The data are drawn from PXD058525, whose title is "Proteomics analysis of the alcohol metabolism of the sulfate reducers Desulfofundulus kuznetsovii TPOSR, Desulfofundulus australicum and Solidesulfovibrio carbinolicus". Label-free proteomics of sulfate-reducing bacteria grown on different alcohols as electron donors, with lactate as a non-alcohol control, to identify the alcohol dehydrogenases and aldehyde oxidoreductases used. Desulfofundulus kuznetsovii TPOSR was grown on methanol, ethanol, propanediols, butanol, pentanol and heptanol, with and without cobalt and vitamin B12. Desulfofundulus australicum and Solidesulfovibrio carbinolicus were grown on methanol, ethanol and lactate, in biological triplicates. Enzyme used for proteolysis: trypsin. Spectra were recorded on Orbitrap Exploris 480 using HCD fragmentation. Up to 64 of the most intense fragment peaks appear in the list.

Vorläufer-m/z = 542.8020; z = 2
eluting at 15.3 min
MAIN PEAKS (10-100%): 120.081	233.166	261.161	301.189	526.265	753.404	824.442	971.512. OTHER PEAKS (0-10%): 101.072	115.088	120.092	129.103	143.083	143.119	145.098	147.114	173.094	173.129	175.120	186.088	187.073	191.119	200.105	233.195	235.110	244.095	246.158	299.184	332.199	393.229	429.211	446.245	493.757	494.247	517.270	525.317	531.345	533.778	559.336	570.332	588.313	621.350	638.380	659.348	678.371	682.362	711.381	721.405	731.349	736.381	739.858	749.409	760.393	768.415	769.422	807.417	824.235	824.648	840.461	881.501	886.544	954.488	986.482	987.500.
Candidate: LFAARPPAGQG (confidence 99%)
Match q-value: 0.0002; Protein: cysteine synthase (C3Y92_06805, A0A4P6HZV0); Residues: 761-771; Neutral mass: 1083.589 Da; Residues the ladder does not order: P7-G9, Q10-G11
Fragment ions: 429.211 [y5+], 526.265 [y6+], 682.362 [y7+], 753.404 [y8+], 824.442 [y9+], 971.512 [y10+], 261.161 [b2+], 332.199 [b3+], 559.336 [b5+], 881.501 [b9+], 186.088 [y2-H2O+], 187.073 [y2-NH3+], 244.095 [y3-NH3+], 736.381 [y8-NH3+], 807.417 [y9-NH3+], 954.488 [y10-NH3+], 638.380 [b6-H2O+], 233.166 [a2+], 531.345 [a5+], 115.088 [AA-CO internal], 143.083 [AA internal], 299.184 [AAR internal], 101.072 [immonium Q], 120.081 [immonium F]